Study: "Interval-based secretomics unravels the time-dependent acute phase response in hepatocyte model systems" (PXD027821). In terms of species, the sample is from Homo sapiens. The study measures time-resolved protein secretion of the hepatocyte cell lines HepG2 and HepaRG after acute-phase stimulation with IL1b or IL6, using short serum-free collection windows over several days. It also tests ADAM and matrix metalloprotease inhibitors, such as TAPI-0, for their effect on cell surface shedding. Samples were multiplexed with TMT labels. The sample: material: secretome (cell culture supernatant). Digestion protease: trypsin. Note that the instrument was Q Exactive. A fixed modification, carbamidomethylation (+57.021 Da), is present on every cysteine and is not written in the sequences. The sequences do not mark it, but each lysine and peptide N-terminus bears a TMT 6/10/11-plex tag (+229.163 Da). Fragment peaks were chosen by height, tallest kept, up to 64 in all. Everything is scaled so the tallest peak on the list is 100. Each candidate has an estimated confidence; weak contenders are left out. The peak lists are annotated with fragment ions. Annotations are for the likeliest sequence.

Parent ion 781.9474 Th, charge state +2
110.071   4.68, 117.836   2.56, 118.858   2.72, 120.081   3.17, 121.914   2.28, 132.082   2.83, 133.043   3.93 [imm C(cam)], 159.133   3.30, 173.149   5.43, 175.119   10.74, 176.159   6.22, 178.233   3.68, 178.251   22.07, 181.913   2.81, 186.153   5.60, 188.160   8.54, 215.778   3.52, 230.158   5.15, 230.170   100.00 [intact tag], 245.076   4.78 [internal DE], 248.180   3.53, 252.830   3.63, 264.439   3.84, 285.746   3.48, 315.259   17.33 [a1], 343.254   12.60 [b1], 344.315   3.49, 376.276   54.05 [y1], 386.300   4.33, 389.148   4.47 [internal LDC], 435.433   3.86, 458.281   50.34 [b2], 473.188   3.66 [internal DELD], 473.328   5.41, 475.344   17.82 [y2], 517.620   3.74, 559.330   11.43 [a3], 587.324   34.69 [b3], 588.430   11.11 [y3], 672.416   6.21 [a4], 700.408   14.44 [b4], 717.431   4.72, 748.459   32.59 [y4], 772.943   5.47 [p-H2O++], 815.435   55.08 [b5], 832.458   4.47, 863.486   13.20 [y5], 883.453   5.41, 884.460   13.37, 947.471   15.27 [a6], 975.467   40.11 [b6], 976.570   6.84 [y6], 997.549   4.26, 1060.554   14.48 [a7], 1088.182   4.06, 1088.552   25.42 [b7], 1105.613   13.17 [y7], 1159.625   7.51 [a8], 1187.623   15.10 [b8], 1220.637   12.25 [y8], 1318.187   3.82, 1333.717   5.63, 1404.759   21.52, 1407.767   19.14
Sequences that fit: {"LDELDCLVK": "firm"}
Modifications: only the fixed ones
Precursor mass error: +0.7 ppm
Intensity explained: 74%
Bonds covered: 8 of 8
From protein: Pantothenate kinase 3 (PANK3, Q9H999)
Residues: 136-144
Organism: Homo sapiens